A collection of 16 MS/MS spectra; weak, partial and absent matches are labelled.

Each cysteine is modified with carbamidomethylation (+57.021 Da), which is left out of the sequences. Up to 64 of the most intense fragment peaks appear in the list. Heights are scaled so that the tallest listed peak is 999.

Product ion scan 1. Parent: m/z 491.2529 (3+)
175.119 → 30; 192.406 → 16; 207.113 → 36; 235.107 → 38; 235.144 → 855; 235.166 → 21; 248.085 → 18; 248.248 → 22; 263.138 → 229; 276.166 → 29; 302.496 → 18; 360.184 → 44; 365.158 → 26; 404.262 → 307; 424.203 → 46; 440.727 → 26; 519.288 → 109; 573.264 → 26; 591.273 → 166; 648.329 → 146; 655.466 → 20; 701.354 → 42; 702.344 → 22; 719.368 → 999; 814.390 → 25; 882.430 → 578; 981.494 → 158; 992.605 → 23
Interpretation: EFLTVYNTLSER (probable, 90%)
Mass error: +1.0 ppm | Explained intensity: 73% | Backbone bonds with an ion: 4 of 11 | Neutral mass: 1470.737 Da
Annotated peaks: 175.119 y1; 235.144 int(VY-CO); 263.138 int(VY); 360.184 y6(2+); 701.354 y6-H2O; 702.344 y6-NH3; 719.368 y6; 882.430 y7; 981.494 y8

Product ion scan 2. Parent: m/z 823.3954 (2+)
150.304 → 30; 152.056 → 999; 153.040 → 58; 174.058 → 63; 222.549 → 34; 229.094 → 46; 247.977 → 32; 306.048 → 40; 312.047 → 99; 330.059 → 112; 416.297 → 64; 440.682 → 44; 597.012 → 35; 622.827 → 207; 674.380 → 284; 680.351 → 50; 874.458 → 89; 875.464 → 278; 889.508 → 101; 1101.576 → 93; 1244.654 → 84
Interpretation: (ac)-MNNPEESAVTDLRK (probable, 90%)
Mass error: -0.9 ppm | Explained intensity: 18% | Backbone bonds with an ion: 4 of 13 | Neutral mass: 1644.776 Da
Annotated peaks: 174.058 b1; 416.297 y3; 622.827 y11(2+); 889.508 y8; 1244.654 y11

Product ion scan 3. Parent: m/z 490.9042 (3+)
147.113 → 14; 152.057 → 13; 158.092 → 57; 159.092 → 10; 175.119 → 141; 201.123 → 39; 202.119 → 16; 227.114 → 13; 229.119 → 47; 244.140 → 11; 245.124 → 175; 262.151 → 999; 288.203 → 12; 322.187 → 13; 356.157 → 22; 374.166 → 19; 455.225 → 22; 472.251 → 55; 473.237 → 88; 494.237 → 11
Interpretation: RSYSISNPEDFR (probable, 90%)
Mass error: +0.6 ppm | Explained intensity: 14% | Backbone bonds with an ion: 4 of 11 | Neutral mass: 1469.691 Da
Annotated peaks: 158.092 y1-NH3; 175.119 y1; 227.114 b2-NH3; 244.140 b2; 322.187 y2; 494.237 b4

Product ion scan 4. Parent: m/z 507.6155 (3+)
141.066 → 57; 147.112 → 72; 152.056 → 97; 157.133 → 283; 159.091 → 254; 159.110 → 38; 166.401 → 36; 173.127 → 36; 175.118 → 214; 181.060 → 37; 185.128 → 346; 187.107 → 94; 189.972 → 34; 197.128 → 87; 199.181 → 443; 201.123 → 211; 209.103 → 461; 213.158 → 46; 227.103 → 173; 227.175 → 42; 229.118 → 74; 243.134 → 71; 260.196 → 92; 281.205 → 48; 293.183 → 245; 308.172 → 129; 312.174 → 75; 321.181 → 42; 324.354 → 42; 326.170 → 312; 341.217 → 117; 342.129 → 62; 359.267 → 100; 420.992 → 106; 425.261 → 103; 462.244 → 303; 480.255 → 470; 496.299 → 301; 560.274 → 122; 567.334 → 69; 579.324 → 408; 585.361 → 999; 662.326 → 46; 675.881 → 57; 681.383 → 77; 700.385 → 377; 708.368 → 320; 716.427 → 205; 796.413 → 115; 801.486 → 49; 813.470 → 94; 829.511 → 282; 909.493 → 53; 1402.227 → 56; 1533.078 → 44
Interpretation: AHVTAVELDPEVLK (secure, 99%)
Mass error: +0.0 ppm | Explained intensity: 55% | Backbone bonds with an ion: 10 of 13 | Neutral mass: 1519.825 Da
Annotated peaks: 147.112 y1; 173.127 int(VT-CO); 201.123 int(VT); 209.103 b2; 213.158 int(VL); 227.103 int(PE); 229.118 int(VE); 243.134 int(EL); 260.196 y2; 293.183 y5(2+); 308.172 b3; 326.170 int(LDP); 342.129 int(DPE); 359.267 y3; 462.244 b5-H2O; 480.255 b5; 579.324 b6; 585.361 y5; 700.385 y6; 708.368 b7; 813.470 y7

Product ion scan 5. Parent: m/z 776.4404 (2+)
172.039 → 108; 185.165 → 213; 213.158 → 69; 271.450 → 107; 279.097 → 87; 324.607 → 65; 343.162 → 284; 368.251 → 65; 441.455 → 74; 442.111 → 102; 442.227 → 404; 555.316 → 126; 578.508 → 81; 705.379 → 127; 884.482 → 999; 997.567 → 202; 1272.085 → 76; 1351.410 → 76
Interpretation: VINDILPVLDANQK (probable, 90%)
Mass error: -0.4 ppm | Explained intensity: 70% | Backbone bonds with an ion: 4 of 13 | Neutral mass: 1550.866 Da
Annotated peaks: 185.165 a2; 213.158 b2; 343.162 int(IND); 442.227 b4; 555.316 b5; 884.482 y8; 997.567 y9

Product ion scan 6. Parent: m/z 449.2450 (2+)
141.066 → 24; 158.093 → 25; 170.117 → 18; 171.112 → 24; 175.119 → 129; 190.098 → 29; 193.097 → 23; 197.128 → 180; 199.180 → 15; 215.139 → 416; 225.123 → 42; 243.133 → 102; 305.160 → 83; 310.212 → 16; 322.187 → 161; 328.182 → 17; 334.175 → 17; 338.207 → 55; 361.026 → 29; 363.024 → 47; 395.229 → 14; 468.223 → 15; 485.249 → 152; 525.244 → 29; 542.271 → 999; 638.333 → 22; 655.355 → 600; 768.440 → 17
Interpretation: ELLGYFR (secure, 99%)
Mass error: -0.2 ppm | Explained intensity: 88% | Backbone bonds with an ion: 6 of 6 | Neutral mass: 896.475 Da
Annotated peaks: 158.093 y1-NH3; 171.112 int(LG); 175.119 y1; 215.139 a2; 225.123 b2-H2O; 243.133 b2; 305.160 y2-NH3; 322.187 y2; 328.182 y5(2+); 334.175 int(LGY); 338.207 b3-H2O; 395.229 b4-H2O; 468.223 y3-NH3; 485.249 y3; 525.244 y4-NH3; 542.271 y4; 638.333 y5-NH3; 655.355 y5; 768.440 y6

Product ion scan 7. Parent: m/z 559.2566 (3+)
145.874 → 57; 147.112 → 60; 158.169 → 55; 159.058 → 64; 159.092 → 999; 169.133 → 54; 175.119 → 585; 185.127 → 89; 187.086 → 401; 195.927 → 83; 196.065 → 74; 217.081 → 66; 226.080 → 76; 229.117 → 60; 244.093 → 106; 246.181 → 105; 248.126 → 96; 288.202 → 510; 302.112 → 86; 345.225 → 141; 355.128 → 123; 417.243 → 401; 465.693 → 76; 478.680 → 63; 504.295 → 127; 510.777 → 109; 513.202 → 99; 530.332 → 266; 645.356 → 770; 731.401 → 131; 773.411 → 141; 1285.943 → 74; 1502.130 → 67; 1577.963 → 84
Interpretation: EGADWTDQQDLELR (probable, 90%)
Mass error: -0.3 ppm | Explained intensity: 65% | Backbone bonds with an ion: 6 of 13 | Neutral mass: 1674.748 Da
Annotated peaks: 159.092 imm. W; 175.119 y1; 217.081 int(TD); 229.117 int(DL); 244.093 int(DQ); 288.202 y2; 302.112 int(DW); 355.128 b4-H2O; 417.243 y3; 530.332 y4; 645.356 y5; 773.411 y6

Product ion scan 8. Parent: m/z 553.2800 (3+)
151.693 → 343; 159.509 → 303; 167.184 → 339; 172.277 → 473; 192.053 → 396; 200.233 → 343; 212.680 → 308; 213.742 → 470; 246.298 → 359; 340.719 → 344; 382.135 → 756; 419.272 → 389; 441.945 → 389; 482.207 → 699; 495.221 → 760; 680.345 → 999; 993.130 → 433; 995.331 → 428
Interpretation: DHEIPVSSIPCLYK (uncertain, 60%)
Neutral mass: 1656.818 Da
Annotated peaks: 382.135 b3; 495.221 b4; 680.345 y5

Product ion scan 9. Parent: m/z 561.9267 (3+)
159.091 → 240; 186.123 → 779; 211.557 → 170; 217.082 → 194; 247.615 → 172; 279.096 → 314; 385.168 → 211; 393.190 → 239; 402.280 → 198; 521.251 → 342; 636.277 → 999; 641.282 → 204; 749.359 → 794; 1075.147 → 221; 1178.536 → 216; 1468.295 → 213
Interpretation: NVESEAASFLDQMSR (probable, 90%)
Mass error: +0.8 ppm | Explained intensity: 61% | Backbone bonds with an ion: 4 of 14 | Neutral mass: 1682.758 Da
Annotated peaks: 186.123 a2; 217.082 int(ES); 393.190 y3; 521.251 y4; 636.277 y5; 749.359 y6

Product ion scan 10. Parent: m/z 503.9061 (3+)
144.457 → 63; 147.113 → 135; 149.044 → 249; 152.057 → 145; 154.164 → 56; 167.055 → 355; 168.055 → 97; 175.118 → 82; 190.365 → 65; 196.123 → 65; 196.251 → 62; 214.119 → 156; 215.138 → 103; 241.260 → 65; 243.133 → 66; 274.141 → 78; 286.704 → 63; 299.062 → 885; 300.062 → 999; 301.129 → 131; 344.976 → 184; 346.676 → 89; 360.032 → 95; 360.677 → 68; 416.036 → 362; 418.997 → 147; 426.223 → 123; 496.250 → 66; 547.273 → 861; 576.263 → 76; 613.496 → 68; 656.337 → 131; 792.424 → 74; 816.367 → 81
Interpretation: YHIEICFPSSEK (probable, 90%)
Mass error: -0.3 ppm | Explained intensity: 22% | Backbone bonds with an ion: 5 of 11 | Neutral mass: 1508.696 Da
Annotated peaks: 147.113 y1; 274.141 y5(2+); 301.129 b2; 547.273 y5; 656.337 b5; 816.367 b6

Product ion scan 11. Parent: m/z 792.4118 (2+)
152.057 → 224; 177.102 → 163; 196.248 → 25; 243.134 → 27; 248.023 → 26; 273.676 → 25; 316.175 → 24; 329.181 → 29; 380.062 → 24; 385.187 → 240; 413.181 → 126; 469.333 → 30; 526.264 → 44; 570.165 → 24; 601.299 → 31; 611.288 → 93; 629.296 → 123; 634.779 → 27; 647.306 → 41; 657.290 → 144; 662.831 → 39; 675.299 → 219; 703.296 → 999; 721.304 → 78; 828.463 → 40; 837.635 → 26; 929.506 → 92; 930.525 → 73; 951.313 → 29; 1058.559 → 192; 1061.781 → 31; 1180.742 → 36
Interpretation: (pyro)-QPGFIETAQNNILR (probable, 90%)
Mass error: -0.8 ppm | Explained intensity: 22% | Backbone bonds with an ion: 4 of 13 | Neutral mass: 1582.809 Da
Annotated peaks: 385.187 a4; 413.181 b4; 526.264 b5; 828.463 y7; 929.506 y8; 1058.559 y9

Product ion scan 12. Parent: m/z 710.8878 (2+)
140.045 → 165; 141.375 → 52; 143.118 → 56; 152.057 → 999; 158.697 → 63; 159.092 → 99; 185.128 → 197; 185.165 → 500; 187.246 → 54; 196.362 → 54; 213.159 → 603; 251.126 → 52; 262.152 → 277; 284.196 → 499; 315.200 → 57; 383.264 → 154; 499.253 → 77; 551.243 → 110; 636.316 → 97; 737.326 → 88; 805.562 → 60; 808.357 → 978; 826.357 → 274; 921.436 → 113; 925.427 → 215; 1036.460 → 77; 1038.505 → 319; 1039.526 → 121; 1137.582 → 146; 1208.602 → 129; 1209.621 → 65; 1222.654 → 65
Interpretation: VLAVLVNYGSEEK (probable, 90%)
Mass error: +0.1 ppm | Explained intensity: 59% | Backbone bonds with an ion: 5 of 12 | Neutral mass: 1419.761 Da
Annotated peaks: 185.128 int(LA); 185.165 a2; 213.159 b2; 284.196 b3; 383.264 b4; 808.357 y7-H2O; 826.357 y7; 925.427 y8; 1038.505 y9; 1137.582 y10; 1208.602 y11

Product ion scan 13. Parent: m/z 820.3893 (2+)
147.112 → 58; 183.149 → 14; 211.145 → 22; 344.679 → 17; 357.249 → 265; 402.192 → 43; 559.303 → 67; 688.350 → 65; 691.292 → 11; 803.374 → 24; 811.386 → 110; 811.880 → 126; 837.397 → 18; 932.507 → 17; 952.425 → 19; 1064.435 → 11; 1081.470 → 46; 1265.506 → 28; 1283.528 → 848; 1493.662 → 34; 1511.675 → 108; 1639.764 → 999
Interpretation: RRPYDDYDSDPIK (probable, 90%)
Mass error: +0.2 ppm | Explained intensity: 95% | Backbone bonds with an ion: 5 of 12 | Neutral mass: 1638.764 Da
Annotated peaks: 147.112 y1; 183.149 int(PI-CO); 211.145 int(PI); 357.249 y3; 402.192 b6(2+); 559.303 y5; 688.350 b5; 803.374 b6; 811.386 parent-H2O(2+); 811.880 parent-NH3(2+); 837.397 y7; 952.425 y8; 1064.435 b8-NH3; 1081.470 b8; 1265.506 b10-H2O; 1283.528 b10; 1493.662 b12; 1639.764 parent

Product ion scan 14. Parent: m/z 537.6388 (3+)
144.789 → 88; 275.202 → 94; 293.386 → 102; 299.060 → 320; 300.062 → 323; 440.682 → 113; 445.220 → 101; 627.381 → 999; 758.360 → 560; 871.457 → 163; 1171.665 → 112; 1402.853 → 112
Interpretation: RPNFDQIIPILER (probable, 90%)
Mass error: +0.3 ppm | Explained intensity: 56% | Backbone bonds with an ion: 3 of 12 | Neutral mass: 1609.895 Da
Annotated peaks: 627.381 y5; 758.360 b6; 871.457 b7

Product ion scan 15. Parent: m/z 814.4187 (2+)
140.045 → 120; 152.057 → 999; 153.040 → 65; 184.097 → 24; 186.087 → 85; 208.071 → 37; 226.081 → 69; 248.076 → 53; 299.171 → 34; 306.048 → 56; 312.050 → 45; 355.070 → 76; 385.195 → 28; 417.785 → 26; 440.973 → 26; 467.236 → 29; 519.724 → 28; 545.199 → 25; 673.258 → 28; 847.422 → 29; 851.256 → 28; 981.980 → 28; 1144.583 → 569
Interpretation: IGQGQPSISLAANEDK (uncertain, 60%)
Neutral mass: 1626.823 Da
Annotated peaks: 299.171 b3; 847.422 y8; 1144.583 y11

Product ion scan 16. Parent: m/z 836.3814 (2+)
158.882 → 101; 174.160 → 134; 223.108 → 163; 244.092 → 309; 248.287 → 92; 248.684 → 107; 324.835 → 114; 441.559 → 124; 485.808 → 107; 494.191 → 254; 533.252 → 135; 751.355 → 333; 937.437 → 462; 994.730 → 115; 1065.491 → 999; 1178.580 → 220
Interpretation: SYNEIQWAFCTPR (probable, 90%)
Mass error: -1.7 ppm | Explained intensity: 76% | Backbone bonds with an ion: 5 of 12 | Neutral mass: 1670.748 Da
Annotated peaks: 223.108 a2; 244.092 int(NE); 494.191 b4; 533.252 y4; 751.355 y6; 937.437 y7; 1065.491 y8; 1178.580 y9

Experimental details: Biological source: Caenorhabditis elegans. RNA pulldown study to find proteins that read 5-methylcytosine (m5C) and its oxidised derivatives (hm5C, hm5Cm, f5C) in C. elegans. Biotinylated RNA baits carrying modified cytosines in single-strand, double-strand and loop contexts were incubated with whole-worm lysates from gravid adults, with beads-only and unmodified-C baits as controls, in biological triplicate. Proteins were subjected to digestion with trypsin. The measurements were made on Q Exactive. These are deconvoluted peaks, so an ion of higher charge, the precursor included, can appear at its 1+ m/z.